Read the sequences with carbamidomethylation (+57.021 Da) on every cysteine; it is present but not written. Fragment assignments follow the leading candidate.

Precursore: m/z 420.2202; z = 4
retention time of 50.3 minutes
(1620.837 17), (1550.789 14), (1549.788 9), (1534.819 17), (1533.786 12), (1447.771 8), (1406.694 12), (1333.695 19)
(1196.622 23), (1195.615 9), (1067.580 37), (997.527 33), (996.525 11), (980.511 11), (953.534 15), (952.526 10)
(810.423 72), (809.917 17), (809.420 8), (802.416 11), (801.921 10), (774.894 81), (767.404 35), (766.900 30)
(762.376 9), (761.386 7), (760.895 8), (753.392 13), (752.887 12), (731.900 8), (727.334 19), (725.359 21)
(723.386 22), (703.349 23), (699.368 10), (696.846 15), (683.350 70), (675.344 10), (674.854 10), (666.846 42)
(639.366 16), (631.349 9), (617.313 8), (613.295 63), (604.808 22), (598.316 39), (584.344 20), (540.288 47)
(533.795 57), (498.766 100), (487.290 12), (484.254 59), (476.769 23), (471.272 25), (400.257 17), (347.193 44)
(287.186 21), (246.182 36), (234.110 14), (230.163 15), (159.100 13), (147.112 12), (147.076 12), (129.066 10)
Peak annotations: 147.112 y1+ | 246.182 y2+ | 400.257 y4+ | 487.290 y5+ | 584.344 y6+ | 699.368 y7+ | 230.163 z2+ | 287.186 z3+ | 471.272 z5+ | 683.350 z7+ | 952.526 z9+ | 476.769 z9++ | 533.795 z10++ | 1195.615 z11+ | 598.316 z11++ | 666.846 z12++ | 723.386 z13++ | 766.900 z14++ | 147.076 c1+ | 234.110 c2+ | 347.193 c3+ | 484.254 c4+ | 613.295 c5+ | 727.334 c6+ | 996.525 c8+ | 498.766 c8++ | 604.808 c10++ | 696.846 c12++ | 725.359 c13++ | 774.894 c14++ | 1067.580 z10+H+ | 1196.622 z11+H+ | 1333.695 z12+H+ | 767.404 z14++ M+1
Top hit: ESLHENLRDPSPGVK
Certainty: 0.99
Modified residues: none | Formula: C71H116N22O25 | Calculated mass: 1676.8482 Da | Precursor error: +2.1 ppm | Cleavages seen: 11 of 14 | Source protein: Paladin (Pald1, P70261) | Position in protein: 189-203 | Residues whose order the peaks leave open: L7-R8, D9-P10, S11-P12

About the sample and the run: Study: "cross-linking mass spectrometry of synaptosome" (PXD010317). The origin of the sample is Mus musculus. Recorded for this sample: run type: fraction series; strain: C57BL/6; material: cerebellum; extract: synaptosome fraction; treatment: DSSO cross-linking; fraction: SCX fraction 19. Digest: trypsin. Precursors were fragmented using ETD; instrument: LTQ Orbitrap Elite.